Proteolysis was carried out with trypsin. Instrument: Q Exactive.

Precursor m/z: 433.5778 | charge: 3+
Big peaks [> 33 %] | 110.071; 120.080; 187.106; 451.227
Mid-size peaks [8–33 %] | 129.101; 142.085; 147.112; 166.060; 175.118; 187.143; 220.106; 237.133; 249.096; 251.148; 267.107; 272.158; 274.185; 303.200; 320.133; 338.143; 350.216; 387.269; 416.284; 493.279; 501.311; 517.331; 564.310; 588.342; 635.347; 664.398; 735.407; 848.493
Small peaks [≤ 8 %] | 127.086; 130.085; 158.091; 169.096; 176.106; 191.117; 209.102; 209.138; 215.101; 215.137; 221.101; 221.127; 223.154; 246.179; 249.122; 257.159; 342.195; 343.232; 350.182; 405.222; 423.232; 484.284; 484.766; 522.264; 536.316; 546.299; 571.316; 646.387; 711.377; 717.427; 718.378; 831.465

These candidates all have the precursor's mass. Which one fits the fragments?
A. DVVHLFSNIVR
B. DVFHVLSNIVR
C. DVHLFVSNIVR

A
b and y ions with a match: 12 for A, 7 for B and 7 for C.

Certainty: confident, 99%
Ions assigned: 120.080: F immonium, 187.106: a2, 451.227: b4, 110.071: H immonium, 237.133: int(VH), 274.185: y2, 564.310: b5, 848.493: y7, 175.118: y1, 735.407: y6, 387.269: y3, 588.342: y5, 350.216: int(VHL), 501.311: y4, 251.148: int(HL), 493.279: y8++, 215.101: b2, 831.465: y7-NH3, 571.316: y5-NH3, 223.154: int(HL-CO), 423.232: a4, 536.316: a5, 209.138: int(VH-CO), 718.378: y6-NH3, 484.766: y8-NH3++, 484.284: y4-NH3, 546.299: b5-H2O, 257.159: y2-NH3, 711.377: b6, 158.091: y1-NH3
Probable second peptide in the scan: EHALLAFTLGVK, 3+, precursor 433.59. Ions: 147.112: y1, 246.179: y2, 267.107: b2, 303.200: y3, 338.143: b3, 416.284: y4, 517.331: y5, 635.347: b6, 664.398: y6